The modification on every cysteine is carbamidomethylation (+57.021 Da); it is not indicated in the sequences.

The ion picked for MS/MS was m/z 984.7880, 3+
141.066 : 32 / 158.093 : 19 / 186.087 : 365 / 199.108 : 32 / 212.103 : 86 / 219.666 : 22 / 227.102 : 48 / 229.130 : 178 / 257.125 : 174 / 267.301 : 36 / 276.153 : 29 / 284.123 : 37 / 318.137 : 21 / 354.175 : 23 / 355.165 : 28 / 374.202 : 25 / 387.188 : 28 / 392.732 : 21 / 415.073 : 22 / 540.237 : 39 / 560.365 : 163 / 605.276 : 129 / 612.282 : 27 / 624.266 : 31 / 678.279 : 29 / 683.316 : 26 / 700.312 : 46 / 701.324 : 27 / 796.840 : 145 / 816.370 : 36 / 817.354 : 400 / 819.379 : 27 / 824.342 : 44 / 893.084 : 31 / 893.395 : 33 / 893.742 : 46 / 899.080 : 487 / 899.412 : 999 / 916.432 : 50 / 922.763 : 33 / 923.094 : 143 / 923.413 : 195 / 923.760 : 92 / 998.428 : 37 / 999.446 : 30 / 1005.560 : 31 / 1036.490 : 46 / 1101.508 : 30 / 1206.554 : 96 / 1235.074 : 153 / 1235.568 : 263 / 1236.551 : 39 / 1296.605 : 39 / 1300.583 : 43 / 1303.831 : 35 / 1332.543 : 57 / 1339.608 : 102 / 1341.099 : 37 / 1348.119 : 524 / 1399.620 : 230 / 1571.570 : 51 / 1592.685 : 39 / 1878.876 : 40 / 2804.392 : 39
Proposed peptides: {"GGAAPEGPNEAEVTSGKPEQEVPDAEEEK picked at isotope +1": "90%"}
Theoretical neutral mass: 2950.3316 Da
Bonds covered: 11 of 28
Protein match: Nuclear autoantigenic sperm protein (NASP, P49321)
Protein's organism: Homo sapiens
Order not shown by the fragments: G1-A3, P8-E10, A11-K17, P18-E21, P23-D24, A25-E27, E28-K29
Assigned peaks:
141.066 : 32 <?> / 158.093 : 19 <a3> / 186.087 : 365 <b3> / 199.108 : 32 <PE-CO internal> / 212.103 : 86 <PN internal> / 219.666 : 22 <?> / 227.102 : 48 <PE internal> / 229.130 : 178 <a4> / 257.125 : 174 <b4> / 267.301 : 36 <?> / 276.153 : 29 <y2> / 284.123 : 37 <PEG internal> / 318.137 : 21 <?> / 354.175 : 23 <b5> / 355.165 : 28 <?> / 374.202 : 25 <TSGK internal> / 387.188 : 28 <y3-H2O> / 392.732 : 21 <?> / 415.073 : 22 <?> / 540.237 : 39 <b7> / 560.365 : 163 <?> / 605.276 : 129 <y5> / 612.282 : 27 <?> / 624.266 : 31 <PEGPNE internal> / 678.279 : 29 <?> / 683.316 : 26 <?> / 700.312 : 46 <y12 2+> / 701.324 : 27 <?> / 796.840 : 145 <?> / 816.370 : 36 <?> / 817.354 : 400 <y7> / 819.379 : 27 <?> / 824.342 : 44 <?> / 893.084 : 31 <?> / 893.395 : 33 <?> / 893.742 : 46 <?> / 899.080 : 487 <?> / 899.412 : 999 <y8-NH3> / 916.432 : 50 <y8> / 922.763 : 33 <?> / 923.094 : 143 <?> / 923.413 : 195 <?> / 923.760 : 92 <?> / 998.428 : 37 <?> / 999.446 : 30 <?> / 1005.560 : 31 <?> / 1036.490 : 46 <y19 2+> / 1101.508 : 30 <?> / 1206.554 : 96 <y22 2+> / 1235.074 : 153 <y23 2+> / 1235.568 : 263 <y23 2+ iso1> / 1236.551 : 39 <?> / 1296.605 : 39 <?> / 1300.583 : 43 <?> / 1303.831 : 35 <?> / 1332.543 : 57 <?> / 1339.608 : 102 <y25-NH3 2+> / 1341.099 : 37 <?> / 1348.119 : 524 <y25 2+> / 1399.620 : 230 <y12> / 1571.570 : 51 <?> / 1592.685 : 39 <?> / 1878.876 : 40 <?> / 2804.392 : 39 <?>

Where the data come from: This one is from Homo sapiens. Sample details: strain: NB4; material: cells; medium: RPMI-1640; method: label-free nanoLC-MS/MS, Q Exactive, Top10 HCD. The peptides result from digestion with trypsin. Fragment ions were generated by HCD.